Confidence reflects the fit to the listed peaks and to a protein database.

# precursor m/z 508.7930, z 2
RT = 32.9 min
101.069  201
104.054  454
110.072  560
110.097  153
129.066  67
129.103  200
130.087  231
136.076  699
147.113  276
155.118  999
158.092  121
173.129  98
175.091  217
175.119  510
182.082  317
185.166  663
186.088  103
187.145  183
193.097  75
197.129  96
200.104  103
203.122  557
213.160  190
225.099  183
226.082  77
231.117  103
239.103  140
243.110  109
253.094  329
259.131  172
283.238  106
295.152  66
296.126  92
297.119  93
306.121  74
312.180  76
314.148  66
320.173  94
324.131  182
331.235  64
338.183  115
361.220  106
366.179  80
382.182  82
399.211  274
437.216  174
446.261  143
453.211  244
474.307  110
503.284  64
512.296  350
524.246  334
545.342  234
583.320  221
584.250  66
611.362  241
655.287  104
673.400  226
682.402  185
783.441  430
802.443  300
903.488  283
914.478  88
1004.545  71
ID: ITEQALSVR
Certainty: 0.99
Molecular formula: C43H77N13O15
Precursor error: +5.1 ppm
Explained intensity: 16%
Source protein: ParB-like partition protein (HMPREF9195_00251, A0AA87NSZ4)
Position in protein: 244-252
Order not shown by the fragments: S7-V8
Fragment assignments:
158.09	y1-NH3
175.12	y1
187.15	a2
197.13	b2-H2O
361.22	y3
474.31	y4
545.34	y5
673.40	y6
802.44	y7
903.49	y8
Likely also present: VMSLHDAIK (2+), giving y1 147.11, b2 231.12, y3 331.24, y4 446.26, y5 583.32, y7 783.44, y8 914.48

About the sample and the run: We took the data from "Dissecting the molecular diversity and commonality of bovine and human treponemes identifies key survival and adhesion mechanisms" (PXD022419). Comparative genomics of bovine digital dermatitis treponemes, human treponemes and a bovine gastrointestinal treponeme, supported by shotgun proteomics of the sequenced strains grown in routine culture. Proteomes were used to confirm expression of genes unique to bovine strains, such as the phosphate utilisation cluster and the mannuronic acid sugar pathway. Conditions of this sample: organism: Treponema sp. T19; material: cell pellet. Proteins were cut into peptides with trypsin. The spectra were recorded on Q Exactive.